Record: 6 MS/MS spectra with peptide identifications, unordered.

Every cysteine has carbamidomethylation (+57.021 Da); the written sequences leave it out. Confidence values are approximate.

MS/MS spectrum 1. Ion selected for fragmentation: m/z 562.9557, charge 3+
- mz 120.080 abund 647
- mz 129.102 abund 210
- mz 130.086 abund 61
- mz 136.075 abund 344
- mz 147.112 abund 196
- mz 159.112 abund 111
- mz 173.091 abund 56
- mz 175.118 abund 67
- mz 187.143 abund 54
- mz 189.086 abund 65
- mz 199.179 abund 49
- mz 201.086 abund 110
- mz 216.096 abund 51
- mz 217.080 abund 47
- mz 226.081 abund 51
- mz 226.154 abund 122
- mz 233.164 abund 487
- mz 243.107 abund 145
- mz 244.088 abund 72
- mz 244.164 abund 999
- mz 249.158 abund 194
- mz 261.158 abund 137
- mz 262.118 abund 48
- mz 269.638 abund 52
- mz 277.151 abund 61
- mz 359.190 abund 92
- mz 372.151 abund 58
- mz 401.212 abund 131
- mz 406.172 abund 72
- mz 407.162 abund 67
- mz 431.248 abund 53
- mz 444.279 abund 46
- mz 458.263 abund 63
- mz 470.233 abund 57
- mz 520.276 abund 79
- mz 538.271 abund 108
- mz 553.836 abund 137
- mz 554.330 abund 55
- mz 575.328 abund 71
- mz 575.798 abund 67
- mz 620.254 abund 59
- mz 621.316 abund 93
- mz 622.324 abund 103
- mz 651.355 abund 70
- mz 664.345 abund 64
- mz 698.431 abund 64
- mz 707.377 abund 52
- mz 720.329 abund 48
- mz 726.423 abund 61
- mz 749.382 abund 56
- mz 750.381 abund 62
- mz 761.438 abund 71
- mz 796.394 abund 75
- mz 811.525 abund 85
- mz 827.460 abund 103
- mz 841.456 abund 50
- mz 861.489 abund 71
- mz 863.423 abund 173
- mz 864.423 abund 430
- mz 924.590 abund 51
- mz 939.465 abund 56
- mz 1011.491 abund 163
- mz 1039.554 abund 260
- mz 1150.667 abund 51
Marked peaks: y1 (147.112), y2 (244.164), y7 (841.456), y9 (1039.554), y9^2 (520.276), b2 (277.151), y1-H2O (129.102), y1-NH3 (130.086), y2-H2O (226.154), y10-NH3^2 (575.798), a2 (249.158), NEQ internal (372.151), immonium F (120.080), immonium Y (136.075)
Rank 1: IYNEQPTFALHEPK
Probability correct: 0.90
Could also be: none found
Modifications: none; Calculated monoisotopic mass: 1685.8413 Da; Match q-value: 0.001; Organism: Caenorhabditis elegans

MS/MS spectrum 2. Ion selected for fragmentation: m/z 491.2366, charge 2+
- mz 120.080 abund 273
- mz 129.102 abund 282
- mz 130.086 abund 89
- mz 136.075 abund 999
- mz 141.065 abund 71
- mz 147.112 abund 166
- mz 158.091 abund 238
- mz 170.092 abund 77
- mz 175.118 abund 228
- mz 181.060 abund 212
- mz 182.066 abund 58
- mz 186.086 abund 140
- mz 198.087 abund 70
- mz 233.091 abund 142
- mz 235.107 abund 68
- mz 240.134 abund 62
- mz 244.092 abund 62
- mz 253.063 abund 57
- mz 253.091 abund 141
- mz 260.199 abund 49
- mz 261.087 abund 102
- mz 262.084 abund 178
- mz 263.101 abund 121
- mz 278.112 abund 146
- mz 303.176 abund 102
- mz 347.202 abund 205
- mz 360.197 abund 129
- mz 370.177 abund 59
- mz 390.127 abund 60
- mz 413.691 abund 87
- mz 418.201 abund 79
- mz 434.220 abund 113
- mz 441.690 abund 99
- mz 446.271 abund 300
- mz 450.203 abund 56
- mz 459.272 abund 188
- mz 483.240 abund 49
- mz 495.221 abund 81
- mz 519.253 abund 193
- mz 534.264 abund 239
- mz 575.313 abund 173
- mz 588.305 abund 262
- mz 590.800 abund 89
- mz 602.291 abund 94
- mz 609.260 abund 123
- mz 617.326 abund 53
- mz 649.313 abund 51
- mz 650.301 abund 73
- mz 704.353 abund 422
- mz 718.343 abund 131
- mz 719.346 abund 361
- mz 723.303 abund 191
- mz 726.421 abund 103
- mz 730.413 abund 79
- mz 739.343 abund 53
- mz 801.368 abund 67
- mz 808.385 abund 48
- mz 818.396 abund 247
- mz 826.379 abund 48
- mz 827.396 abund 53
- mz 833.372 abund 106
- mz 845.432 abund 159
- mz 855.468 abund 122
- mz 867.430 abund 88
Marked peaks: y1 (175.118), y3 (347.202), y4 (446.271), y5 (575.313), y6 (704.353), y7 (818.396), b2 (278.112), y1-NH3 (158.091), y7-NH3 (801.368), b2-NH3 (261.087), b3-NH3 (390.127), immonium Y (136.075)
Rank 1: YNEEVATR
Probability correct: 0.99
Could also be: none found
Modifications: none; Calculated monoisotopic mass: 980.4563 Da; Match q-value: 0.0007; Organism: Caenorhabditis elegans

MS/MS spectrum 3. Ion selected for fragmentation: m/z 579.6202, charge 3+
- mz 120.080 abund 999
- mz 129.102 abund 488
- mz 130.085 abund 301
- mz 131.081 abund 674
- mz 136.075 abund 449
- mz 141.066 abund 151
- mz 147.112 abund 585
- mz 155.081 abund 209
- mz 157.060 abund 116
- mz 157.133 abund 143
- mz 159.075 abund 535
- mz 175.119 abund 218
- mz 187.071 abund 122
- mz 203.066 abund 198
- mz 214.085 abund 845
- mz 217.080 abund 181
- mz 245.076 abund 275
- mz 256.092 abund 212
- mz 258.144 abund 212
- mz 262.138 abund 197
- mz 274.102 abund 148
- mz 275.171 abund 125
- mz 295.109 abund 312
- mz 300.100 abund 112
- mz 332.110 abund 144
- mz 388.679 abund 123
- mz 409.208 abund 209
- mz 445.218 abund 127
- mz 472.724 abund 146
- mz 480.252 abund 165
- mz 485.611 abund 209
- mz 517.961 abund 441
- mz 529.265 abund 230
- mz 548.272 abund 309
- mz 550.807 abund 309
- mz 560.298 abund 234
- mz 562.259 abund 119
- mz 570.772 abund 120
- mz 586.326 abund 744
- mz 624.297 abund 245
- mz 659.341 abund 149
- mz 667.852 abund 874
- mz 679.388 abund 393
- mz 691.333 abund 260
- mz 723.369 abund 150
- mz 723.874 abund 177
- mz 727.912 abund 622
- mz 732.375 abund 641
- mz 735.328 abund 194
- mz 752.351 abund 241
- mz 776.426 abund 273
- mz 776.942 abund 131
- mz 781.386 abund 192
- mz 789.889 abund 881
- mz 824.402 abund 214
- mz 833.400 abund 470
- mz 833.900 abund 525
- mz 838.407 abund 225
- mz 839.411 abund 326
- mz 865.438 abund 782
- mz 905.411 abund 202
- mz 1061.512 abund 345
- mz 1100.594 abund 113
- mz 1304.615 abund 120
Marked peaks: y1 (147.112), y2 (275.171), y9 (1100.594), y9^2 (550.807), y10^2 (586.326), y11^2 (667.852), y12^2 (732.375), y13^2 (789.889), y14^2 (833.400), b2 (159.075), b3 (274.102), y1-H2O (129.102), y1-NH3 (130.085), y2-NH3 (258.144), y11-NH3^2 (659.341), y12-H2O^2 (723.369), y13-NH3^2 (781.386), y14-H2O^2 (824.402), b2-H2O (141.066), b3-H2O (256.092), a2 (131.081), SD internal (203.066), DE-CO internal (217.080), DE internal (245.076), SDE internal (332.110), immonium Y (136.075), y12-H2O^2 M+1 (723.874), y14^2 M+1 (833.900)
Rank 1: ASDEYAALREELNQK
Probability correct: 0.99
Could also be: none found
Modifications: none; Calculated monoisotopic mass: 1735.8377 Da; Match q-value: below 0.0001

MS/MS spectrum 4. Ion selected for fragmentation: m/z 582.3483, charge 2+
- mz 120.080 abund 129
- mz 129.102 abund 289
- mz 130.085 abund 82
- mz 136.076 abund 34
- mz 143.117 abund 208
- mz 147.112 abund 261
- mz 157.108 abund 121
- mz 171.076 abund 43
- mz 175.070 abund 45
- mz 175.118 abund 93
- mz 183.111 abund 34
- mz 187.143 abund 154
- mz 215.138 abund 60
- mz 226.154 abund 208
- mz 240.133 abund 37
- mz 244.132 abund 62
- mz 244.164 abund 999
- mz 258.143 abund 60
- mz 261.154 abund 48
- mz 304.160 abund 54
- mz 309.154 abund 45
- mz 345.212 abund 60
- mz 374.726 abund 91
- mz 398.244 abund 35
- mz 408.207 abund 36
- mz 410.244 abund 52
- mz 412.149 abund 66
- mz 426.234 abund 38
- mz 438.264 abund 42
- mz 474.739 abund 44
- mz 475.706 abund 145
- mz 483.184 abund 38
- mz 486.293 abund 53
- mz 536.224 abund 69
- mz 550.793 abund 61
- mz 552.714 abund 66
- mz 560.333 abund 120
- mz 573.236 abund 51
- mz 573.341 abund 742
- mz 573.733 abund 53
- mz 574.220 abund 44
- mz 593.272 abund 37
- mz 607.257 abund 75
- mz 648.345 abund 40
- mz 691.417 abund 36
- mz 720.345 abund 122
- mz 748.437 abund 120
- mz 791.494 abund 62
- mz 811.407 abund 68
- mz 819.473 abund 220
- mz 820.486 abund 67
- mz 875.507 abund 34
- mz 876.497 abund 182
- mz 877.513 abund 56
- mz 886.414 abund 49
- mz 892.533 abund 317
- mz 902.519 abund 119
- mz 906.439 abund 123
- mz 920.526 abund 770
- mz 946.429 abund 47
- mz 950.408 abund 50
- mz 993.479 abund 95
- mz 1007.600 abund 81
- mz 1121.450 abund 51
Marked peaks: y1 (147.112), y2 (244.164), y3 (345.212), b7 (691.417), b8 (748.437), b8^2 (374.726), b9 (819.473), b9^2 (410.244), b10 (920.526), y1-H2O (129.102), y1-NH3 (130.085), y2-H2O (226.154), y4-H2O (398.244), y10-H2O (892.533), b6-H2O (560.333), b10-H2O (902.519), parent-H2O^2 (573.341)
Rank 1: RPPGLGLGATPK
Probability correct: 0.99
Could also be: none found
Modifications: none; Calculated monoisotopic mass: 1162.6822 Da; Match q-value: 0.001; Organism: Caenorhabditis elegans

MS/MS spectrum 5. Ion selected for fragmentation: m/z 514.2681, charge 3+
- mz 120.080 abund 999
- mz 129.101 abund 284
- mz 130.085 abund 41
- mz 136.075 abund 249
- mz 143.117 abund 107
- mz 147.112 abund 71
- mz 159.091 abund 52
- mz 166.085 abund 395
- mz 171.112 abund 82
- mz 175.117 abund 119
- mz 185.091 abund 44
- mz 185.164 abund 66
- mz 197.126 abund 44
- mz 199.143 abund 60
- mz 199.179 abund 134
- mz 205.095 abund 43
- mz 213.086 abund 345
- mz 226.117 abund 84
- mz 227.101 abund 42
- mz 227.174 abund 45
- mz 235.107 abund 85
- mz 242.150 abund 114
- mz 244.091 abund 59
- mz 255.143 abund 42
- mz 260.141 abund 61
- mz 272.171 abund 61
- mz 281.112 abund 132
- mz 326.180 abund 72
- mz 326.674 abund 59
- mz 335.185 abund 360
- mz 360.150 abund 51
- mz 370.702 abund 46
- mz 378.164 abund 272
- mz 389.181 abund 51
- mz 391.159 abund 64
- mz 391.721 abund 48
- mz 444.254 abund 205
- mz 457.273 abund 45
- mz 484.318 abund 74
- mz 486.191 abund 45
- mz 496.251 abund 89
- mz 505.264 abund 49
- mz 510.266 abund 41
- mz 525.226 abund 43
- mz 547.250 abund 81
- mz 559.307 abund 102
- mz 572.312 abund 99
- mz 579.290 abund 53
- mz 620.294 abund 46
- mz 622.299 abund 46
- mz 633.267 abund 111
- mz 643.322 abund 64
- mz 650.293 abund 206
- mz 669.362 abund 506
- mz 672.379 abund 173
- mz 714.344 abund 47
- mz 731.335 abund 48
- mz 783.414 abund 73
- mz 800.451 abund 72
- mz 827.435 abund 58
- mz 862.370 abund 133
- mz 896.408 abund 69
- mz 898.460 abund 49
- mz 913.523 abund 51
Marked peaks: y1 (175.117), y2 (272.171), y4 (444.254), y5 (572.312), y6 (669.362), y6^2 (335.185), y7^2 (370.702), y8 (827.435), y9 (898.460), b2 (205.095), b5 (496.251), b6 (643.322), y2-NH3 (255.143), y3-NH3 (326.180), y6-NH3^2 (326.674), PPPFA internal (510.266), immonium F (120.080)
Rank 1: FGPPPFASAPQTAPR
Probability correct: 0.99
Could also be: none found
Modifications: none; Calculated monoisotopic mass: 1539.7834 Da; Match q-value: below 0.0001; Organism: Caenorhabditis elegans

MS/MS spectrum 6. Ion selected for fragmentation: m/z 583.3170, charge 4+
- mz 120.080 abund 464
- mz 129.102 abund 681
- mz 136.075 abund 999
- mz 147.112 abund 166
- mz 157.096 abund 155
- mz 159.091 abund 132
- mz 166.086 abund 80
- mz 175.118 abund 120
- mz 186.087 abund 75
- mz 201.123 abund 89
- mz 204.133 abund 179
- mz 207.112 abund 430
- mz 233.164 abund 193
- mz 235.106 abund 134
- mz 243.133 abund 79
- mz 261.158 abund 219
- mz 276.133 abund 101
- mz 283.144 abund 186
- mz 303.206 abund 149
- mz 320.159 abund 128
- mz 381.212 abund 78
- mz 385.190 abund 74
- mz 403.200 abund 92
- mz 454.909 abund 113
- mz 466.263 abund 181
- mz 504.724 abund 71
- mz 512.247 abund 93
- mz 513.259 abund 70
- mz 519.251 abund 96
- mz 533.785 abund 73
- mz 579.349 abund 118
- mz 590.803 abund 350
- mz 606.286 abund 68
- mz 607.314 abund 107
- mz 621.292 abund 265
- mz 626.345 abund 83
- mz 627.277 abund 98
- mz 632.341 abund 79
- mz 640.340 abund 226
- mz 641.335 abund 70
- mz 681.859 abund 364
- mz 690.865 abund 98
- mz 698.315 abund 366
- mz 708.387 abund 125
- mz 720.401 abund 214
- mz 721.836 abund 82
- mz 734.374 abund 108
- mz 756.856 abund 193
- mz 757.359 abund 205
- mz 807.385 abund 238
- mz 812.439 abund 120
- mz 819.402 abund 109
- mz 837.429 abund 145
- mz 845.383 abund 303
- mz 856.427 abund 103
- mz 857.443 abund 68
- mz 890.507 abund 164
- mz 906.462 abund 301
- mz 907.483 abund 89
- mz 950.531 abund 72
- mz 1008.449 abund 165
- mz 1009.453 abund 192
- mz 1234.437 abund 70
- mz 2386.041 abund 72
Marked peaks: y1 (147.112), y2 (204.133), y3 (303.206), y4 (466.263), y5 (579.349), y6 (708.387), y7 (837.429), b4 (519.251), b7 (856.427), b9^2 (533.785), b10^2 (590.803), b11^2 (640.340), b12^2 (690.865), y1-H2O (129.102), b12-H2O^2 (681.859), YVG internal (320.159), immonium F (120.080), immonium Y (136.075)
Rank 1: KFQDTVHPLNVTLEELYVGK
Probability correct: 0.99
Could also be: none found
Modifications: none; Calculated monoisotopic mass: 2329.2318 Da; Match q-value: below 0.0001; Organism: Caenorhabditis elegans

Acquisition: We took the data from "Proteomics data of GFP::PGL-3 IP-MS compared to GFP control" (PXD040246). Species sampled: Caenorhabditis elegans. Recorded for this sample: material: embryos; treatment: heat stress (26 °C); extract: GFP-Trap immunoprecipitation. Digested with trypsin. Instrument: Orbitrap Exploris 480 (fragmentation by HCD).